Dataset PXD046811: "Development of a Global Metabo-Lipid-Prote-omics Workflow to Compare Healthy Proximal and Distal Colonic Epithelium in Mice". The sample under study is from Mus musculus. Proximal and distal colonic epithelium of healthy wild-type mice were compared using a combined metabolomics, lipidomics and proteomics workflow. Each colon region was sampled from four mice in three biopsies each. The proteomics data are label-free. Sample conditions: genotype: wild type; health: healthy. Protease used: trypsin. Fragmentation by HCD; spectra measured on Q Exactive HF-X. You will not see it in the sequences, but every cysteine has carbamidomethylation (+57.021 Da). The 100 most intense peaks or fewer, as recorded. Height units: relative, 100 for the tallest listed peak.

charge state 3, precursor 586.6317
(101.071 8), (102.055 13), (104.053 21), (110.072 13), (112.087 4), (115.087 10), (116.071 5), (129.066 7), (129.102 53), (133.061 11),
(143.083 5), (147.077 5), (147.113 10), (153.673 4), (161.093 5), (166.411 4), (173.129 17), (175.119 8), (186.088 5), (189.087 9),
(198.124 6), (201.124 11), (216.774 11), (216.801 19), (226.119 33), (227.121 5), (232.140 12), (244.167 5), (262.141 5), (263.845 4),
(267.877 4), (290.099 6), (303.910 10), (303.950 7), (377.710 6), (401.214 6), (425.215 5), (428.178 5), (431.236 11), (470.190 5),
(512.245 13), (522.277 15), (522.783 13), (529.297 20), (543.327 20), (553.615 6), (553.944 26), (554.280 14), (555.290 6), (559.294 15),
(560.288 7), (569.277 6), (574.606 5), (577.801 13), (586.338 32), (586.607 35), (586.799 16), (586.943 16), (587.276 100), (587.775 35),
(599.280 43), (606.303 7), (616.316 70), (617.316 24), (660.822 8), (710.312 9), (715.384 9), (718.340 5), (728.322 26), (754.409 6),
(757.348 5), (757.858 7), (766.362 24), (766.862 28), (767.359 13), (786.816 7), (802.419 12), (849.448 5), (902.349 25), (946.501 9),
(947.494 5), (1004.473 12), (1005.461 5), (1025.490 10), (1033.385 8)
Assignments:
175.119: y1
232.140: y2
431.236: y4
559.294: y5
616.316: y6
715.384: y7
802.419: y8
1004.473: y10
201.124: b2
529.297: b5
754.409: b7
377.710: b7++
1025.490: b10-H2O
173.129: a2
290.099: SDS internal
428.178: PQSD internal
101.071: immonium Q
102.055: immonium E
112.087: immonium R-NH3
617.316: y6 13C
Proposed sequence: SLKEAPQSDSVGQQAGR [99%]
Molecular formula: C71H120N24O28 | Calculated mass: 1756.8704 Da | Precursor mass error: +1.6 ppm | Intensity explained: 23% | Source protein: RIKEN cDNA 2900026A02 gene (2900026A02Rik, A0A1B0GR85) | Location: 1219-1235 | Protein's organism: Mus musculus | Precursor neutral mass: 1756.873 Da
Probable second peptide in the scan: STSSHGTDEMESSSYR, 3+, precursor 587.57. Ions: b2 189.087, y3 425.215, y4 512.245, y5 599.280, y6 728.322, b9 902.349, b10 1033.385